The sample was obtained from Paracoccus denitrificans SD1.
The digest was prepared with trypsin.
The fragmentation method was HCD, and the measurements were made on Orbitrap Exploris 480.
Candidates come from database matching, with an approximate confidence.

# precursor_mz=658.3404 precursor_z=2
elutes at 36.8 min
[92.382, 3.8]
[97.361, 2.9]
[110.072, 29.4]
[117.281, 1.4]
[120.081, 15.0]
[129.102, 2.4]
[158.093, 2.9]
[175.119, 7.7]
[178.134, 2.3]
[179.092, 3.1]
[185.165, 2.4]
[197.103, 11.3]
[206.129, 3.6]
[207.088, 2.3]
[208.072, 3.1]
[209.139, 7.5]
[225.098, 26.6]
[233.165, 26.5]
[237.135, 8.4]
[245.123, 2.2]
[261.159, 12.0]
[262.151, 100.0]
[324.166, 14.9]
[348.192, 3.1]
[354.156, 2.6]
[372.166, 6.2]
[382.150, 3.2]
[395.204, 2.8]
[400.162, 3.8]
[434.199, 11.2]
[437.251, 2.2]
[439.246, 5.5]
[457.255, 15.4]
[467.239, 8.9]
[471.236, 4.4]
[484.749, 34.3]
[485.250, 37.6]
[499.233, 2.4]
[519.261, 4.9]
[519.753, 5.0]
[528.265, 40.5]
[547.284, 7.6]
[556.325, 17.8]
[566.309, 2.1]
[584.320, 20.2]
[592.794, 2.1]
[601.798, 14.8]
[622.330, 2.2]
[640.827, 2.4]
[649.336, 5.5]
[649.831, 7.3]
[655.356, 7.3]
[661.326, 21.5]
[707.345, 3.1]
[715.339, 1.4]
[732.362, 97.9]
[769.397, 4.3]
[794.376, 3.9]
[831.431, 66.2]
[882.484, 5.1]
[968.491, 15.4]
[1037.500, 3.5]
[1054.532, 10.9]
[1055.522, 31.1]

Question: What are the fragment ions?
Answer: 175.119 y1 | 262.151 y2 | 434.199 y4 | 547.284 y5 | 661.326 y6 | 732.362 y7 | 831.431 y8 | 968.491 y9 | 484.749 y9^2+ | 1055.522 y10 | 528.265 y10^2+ | 601.798 y11^2+ | 261.159 b2 | 348.192 b3 | 485.250 b4 | 584.320 b5 | 655.356 b6 | 769.397 b7 | 882.484 b8 | 1054.532 b10 | 158.093 y1-NH3 | 245.123 y2-NH3 | 715.339 y7-NH3 | 519.753 y10-NH3^2+ | 592.794 y11-H2O^2+ | 467.239 b4-H2O | 566.309 b5-H2O | 1037.500 b10-NH3 | 519.261 b10-NH3^2+ | 233.165 a2 | 457.255 a4 | 556.325 a5 | 649.336 p-H2O^2+ | 649.831 p-NH3^2+ | 197.103 int SH-CO | 207.088 int SH-H2O | 209.139 int HV-CO | 225.098 int SH | 237.135 int HV | 324.166 int SHV | 354.156 int FSH-H2O | 372.166 int FSH | 395.204 int SHVA | 471.236 int FSHV | 110.072 imm(H) | 120.081 imm(F)

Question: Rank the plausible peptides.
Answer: LFSHVANLGDSR
Est. probability: 99%

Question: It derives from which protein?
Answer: O-acetylhomoserine sulfhydrolase (Pden_1933, A1B3D2), residues 363 to 374.